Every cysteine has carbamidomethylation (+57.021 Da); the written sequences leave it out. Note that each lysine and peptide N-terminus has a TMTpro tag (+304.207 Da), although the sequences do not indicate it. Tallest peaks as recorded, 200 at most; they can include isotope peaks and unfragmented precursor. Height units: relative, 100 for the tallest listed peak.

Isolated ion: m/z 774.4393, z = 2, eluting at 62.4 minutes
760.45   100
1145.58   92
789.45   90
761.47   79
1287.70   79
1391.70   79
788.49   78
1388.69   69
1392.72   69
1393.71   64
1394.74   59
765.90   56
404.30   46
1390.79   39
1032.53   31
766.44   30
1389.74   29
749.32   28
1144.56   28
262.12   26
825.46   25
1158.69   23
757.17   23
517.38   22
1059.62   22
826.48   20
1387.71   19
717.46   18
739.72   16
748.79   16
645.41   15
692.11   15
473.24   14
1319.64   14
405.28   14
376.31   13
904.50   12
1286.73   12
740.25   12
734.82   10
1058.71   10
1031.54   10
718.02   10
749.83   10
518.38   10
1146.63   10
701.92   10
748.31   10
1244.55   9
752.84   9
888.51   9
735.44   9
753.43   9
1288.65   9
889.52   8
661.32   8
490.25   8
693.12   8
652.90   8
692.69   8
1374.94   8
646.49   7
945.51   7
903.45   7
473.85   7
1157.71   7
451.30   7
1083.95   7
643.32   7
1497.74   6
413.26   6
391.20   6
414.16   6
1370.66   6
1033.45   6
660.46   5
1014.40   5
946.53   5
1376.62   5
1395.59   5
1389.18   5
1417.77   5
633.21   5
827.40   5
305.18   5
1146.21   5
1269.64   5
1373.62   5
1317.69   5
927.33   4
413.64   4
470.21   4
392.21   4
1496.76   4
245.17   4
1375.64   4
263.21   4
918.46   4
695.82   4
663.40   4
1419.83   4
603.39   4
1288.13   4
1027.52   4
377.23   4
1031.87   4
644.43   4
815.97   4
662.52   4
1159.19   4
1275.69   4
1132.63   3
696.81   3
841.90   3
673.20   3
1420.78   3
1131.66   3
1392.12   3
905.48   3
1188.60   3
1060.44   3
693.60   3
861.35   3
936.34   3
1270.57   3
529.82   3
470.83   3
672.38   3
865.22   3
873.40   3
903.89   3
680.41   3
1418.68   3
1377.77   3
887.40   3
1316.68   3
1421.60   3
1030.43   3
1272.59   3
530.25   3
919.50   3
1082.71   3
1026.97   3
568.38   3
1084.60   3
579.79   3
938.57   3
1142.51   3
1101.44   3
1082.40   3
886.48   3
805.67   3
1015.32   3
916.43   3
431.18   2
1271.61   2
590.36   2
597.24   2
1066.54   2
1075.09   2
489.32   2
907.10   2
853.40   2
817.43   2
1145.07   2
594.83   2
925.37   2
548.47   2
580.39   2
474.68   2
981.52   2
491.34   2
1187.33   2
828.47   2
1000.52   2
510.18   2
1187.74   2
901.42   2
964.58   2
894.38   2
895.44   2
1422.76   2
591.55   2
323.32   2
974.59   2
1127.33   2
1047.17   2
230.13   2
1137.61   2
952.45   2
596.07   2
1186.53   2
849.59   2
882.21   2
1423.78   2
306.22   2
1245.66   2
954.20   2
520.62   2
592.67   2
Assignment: VLQDQGLVESR
Assignment confidence: confident, 99%
Modifications: only the fixed ones; Formula: C60[13C]7H115N17[15N]2O22; Theoretical neutral mass: 1546.8640 Da; Precursor mass error: +0.1 ppm; Matched intensity: 25%; Bond coverage: 9 of 10; Species: Streptomyces formicae; Precursor neutral mass: 1546.864 Da; Order taken from the database: S10-R11
Labelled peaks: 262.12 is y(2), 391.20 is y(3), 490.25 is y(4), 603.39 is y(5), 660.46 is y(6), 788.49 is y(7), 903.45 is y(8), 1031.54 is y(9), 1144.56 is y(10), 404.30 is b(1), 517.38 is b(2), 645.41 is b(3), 760.45 is b(4), 888.51 is b(5), 945.51 is b(6), 1058.71 is b(7), 1157.71 is b(8), 1286.73 is b(9), 245.17 is y(2)-NH3, 473.24 is y(4)-NH3, 643.32 is y(6)-NH3, 886.48 is y(8)-NH3, 376.31 is a(1), 489.32 is a(2), 765.90 is precursor-H2O++, 405.28 is b(1) isotope, 491.34 is y(4) isotope, 518.38 is b(2) isotope, 644.43 is y(6)-NH3 isotope, 646.49 is b(3) isotope, 946.53 is b(6) isotope

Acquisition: Organism(s): Streptomyces formicae. Recorded for this sample: material: whole-cell biomass; medium: SFM agar; time: 5 days growth. Proteolysis was carried out with trypsin. Instrument: Orbitrap Eclipse (fragmentation by CID). Fragment masses are of low resolution, good to about 0.5 m/z.